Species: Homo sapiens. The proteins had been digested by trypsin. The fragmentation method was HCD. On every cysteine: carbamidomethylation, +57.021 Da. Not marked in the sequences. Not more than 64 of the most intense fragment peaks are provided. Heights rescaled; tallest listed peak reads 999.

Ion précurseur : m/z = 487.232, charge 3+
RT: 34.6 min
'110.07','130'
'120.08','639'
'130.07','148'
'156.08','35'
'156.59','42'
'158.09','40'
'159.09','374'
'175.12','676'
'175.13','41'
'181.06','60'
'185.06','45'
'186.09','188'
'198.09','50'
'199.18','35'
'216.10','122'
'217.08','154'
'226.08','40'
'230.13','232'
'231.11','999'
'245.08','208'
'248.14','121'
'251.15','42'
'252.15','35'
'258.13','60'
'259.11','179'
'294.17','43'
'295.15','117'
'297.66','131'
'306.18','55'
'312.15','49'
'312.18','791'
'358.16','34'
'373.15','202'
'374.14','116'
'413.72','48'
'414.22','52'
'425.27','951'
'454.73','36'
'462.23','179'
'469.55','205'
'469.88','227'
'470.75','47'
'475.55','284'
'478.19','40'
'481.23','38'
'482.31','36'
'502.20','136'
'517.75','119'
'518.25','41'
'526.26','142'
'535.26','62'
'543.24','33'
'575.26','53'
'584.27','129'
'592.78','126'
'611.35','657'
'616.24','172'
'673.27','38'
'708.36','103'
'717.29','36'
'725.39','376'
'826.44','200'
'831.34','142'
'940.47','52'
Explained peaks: {"imm H": 110.07, "imm F": 120.08, "y2²⁺": 156.59, "y1-NH3": 158.09, "imm W": 159.09, "y1": 175.12, "internal-NT-H2O": 198.09, "internal-NT": 216.10, "internal-DE-CO": 217.08, "internal-DE": 245.08, "a2": 248.14, "internal-LH": 251.15, "b2-H2O": 258.13, "b2-NH3": 259.11, "y2-H2O": 294.17, "y2-NH3": 295.15, "y4-NH3²⁺": 297.66, "y4²⁺": 306.18, "y2": 312.18, "b3-H2O": 373.15, "b3-NH3": 374.14, "y6²⁺": 413.72, "y3": 425.27, "y7-NH3²⁺": 462.23, "y7²⁺": 470.75, "precursor-H2O³⁺": 481.23, "b4-H2O": 502.20, "y8-H2O²⁺": 526.26, "y8²⁺": 535.26, "y9-NH3²⁺": 584.27, "y9²⁺": 592.78, "y4": 611.35, "b5-H2O": 616.24, "y5-NH3": 708.36, "b6-H2O": 717.29, "y5": 725.39, "y6": 826.44, "b7-H2O": 831.34, "y7": 940.47}
Peptide call: QFDENTNWLHR
Est. probability: 0.99
PTMs: none
Bonds covered: 9 of 10
From protein: Kinesin-like protein KIF18A (KIF18A, Q8NI77)
Location: 504-514
Neutral mass: 1458.674 Da
Residues the ladder does not order: Q1-F2